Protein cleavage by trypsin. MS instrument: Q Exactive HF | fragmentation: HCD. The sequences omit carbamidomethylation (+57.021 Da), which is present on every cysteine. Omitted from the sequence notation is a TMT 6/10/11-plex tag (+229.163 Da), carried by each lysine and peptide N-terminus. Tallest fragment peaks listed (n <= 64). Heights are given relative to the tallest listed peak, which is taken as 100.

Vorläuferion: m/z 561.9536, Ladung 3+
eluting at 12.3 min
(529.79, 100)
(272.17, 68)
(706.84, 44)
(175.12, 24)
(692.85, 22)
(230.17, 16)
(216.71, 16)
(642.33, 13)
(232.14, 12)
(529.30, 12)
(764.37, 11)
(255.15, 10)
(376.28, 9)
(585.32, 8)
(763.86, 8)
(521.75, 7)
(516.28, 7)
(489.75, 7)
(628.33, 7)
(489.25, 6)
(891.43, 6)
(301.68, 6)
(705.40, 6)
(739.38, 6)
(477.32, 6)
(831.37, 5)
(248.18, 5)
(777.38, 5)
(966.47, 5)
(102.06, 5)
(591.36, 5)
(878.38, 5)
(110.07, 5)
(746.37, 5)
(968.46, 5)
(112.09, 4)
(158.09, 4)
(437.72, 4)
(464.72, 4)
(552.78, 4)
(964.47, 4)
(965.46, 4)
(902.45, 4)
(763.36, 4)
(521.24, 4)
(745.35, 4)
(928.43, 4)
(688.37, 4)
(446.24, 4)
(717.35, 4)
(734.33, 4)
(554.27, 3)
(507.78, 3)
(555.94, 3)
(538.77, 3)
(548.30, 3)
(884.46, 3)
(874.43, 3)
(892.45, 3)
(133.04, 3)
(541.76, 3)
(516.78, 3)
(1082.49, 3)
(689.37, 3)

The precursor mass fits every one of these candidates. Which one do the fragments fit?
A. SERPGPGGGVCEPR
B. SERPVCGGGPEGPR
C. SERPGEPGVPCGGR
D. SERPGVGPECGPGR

(A)
The b and y ion matches total 12 for A, 7 for B, 8 for C and 8 for D.

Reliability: firm, 99%
Peak annotations: y1 175.12 | y2 272.17 | y6 717.35 | y8 831.37 | y9 928.43 | y9++ 464.72 | y11 1082.49 | y11++ 541.76 | b2 446.24 | b3++ 301.68 | b11++ 642.33 | b12++ 706.84 | y1-NH3 158.09 | y2-NH3 255.15 | b3-NH3 585.32 | b5-NH3 739.38 | b13-H2O++ 746.37 | p-H2O+++ 555.94 | E immonium 102.06 | R-NH3 immonium 112.09 | C(cam) immonium 133.04 | cleaved tag 230.17